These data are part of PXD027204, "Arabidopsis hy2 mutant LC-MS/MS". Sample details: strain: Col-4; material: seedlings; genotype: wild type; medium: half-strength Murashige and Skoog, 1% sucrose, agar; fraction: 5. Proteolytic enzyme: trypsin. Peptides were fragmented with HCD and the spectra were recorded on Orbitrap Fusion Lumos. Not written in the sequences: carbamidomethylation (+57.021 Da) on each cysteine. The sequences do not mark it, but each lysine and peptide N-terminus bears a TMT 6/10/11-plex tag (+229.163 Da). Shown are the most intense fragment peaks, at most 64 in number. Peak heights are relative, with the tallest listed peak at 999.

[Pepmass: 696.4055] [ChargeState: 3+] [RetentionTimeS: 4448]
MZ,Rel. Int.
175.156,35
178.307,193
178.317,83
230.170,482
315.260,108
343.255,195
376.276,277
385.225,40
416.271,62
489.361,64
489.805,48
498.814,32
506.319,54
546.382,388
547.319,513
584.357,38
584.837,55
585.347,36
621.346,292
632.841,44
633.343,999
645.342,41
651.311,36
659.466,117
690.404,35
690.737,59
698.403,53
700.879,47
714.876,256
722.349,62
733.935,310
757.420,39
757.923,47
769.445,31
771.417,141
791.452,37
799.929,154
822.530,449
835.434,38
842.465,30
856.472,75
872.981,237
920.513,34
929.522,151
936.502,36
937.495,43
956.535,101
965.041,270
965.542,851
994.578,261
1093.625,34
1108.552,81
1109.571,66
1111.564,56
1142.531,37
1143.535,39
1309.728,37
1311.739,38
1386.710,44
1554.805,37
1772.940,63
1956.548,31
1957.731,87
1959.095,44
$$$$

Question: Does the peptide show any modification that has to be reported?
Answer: Nope.

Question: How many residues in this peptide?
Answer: It has 12 residues.

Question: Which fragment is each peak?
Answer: b7++ at 633.343, b5++ at 547.319, cleaved tag at 230.170, y5 at 822.530, y3 at 546.382, y9++ at 733.935, b3 at 621.346, y1 at 376.276, y7 at 994.578, b8++ at 714.876, y11++ at 872.981, b1 at 343.255, b10++ at 799.929, b9++ at 771.417, y4 at 659.466, a1 at 315.260, b11++ at 856.472, y2 at 489.361, parent-NH3+++ at 690.737, b2 at 506.319, b4++ at 489.805, internal-DKDG at 645.342, y10++ at 791.452, parent-H2O+++ at 690.404, b5 at 1093.625

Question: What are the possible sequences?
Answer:
* IYDKDGDYIGIK (confidence 99%)

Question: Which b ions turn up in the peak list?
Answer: b1, b2, b3, b4, b5, b7, b8, b9, b10 and b11.

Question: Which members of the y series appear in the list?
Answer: y1, y2, y3, y4, y5, y7, y9, y10 and y11.

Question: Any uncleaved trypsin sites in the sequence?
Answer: 1, namely after K4.

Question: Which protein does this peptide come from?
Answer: PLAT domain-containing protein 1 (PLAT1, O65660), residues 53 to 64.